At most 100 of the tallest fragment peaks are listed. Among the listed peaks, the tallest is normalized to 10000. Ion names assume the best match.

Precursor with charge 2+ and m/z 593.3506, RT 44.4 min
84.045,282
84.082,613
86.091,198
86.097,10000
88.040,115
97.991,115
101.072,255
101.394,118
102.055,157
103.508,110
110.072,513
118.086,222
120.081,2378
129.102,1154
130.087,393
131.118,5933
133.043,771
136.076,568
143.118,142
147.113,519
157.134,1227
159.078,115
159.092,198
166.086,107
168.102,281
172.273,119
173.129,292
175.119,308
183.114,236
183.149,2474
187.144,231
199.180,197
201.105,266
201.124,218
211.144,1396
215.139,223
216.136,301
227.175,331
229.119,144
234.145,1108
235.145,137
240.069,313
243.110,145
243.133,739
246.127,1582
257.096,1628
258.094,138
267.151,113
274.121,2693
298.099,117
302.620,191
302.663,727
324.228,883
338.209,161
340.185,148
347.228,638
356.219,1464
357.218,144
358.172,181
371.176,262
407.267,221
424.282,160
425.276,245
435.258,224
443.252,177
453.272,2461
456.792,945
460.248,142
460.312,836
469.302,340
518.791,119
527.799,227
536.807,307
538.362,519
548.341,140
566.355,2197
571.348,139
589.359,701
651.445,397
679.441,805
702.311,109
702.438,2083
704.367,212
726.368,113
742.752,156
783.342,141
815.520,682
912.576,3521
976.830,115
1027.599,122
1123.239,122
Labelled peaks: y1 +K at 147.113, y2 +S at 234.145, y3 +L at 347.228, y4 +L at 460.312, y5 +E at 589.359, y6 +L at 702.438, y7 +I at 815.520, y8 +P at 912.576, y8²⁺ at 456.792, y9²⁺ +C(+57.02) at 536.807, b2 +IC(+57.02) at 274.121, b3 +P at 371.176, y1-H2O at 129.102, y1-NH3 at 130.087, y2-H2O at 216.136, y5-H2O at 571.348, y9-H2O²⁺ at 527.799, a2 at 246.127, int LS-CO at 173.129, int LS-H2O at 183.114, int PI-CO at 183.149, int IL-CO at 199.180, int LS at 201.124, int PI at 211.144, int LE-CO at 215.139, int IL at 227.175, int LE at 243.133, int PIL at 324.228, int ILE-H2O at 338.209, int ILE at 356.219, int ELLS at 443.252, int PILE at 453.272, int ILEL at 469.302, int PILEL at 566.355, int PILELL at 679.441, imm. E-H2O at 84.045, imm. K-NH3 at 84.082, imm. L/I at 86.097, imm. E at 102.055, imm. C(cam) at 133.043
Proposed sequence: IC(+57.02)PILELLSK [near certain]
Elemental formula: C54H96N12O15S
Theoretical neutral mass: 1184.6839 Da
Explained intensity: 68%
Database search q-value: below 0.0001
Protein match: Tubulin--tyrosine ligase-like protein 9 (EmuJ_001013400, A0A068YGG9)
Protein positions: 472-481
Precursor neutral mass: 1184.687 Da
Residues the ladder does not order: none

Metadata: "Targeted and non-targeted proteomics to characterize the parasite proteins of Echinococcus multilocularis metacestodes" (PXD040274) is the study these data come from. This one is from Echinococcus multilocularis. Recorded for this sample: material: metacestode vesicle tissue; method: nanoLC C18, Q Exactive, data-dependent label-free. Digest: trypsin. MS/MS fragmentation: HCD.